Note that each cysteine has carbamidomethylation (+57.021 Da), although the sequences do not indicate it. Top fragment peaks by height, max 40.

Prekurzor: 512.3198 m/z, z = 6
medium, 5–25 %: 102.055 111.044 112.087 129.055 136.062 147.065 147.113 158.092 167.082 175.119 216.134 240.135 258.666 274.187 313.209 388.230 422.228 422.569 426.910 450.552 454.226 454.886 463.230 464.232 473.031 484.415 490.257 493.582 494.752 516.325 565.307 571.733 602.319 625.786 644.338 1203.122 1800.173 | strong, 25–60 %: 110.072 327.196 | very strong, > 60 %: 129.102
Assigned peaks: -
Putative IDs: no confident match

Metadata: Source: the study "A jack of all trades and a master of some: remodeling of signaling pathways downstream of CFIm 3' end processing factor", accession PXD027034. Sample from Homo sapiens. Sample details: material: cultured cells (cell line). Note that the instrument was Q Exactive HF.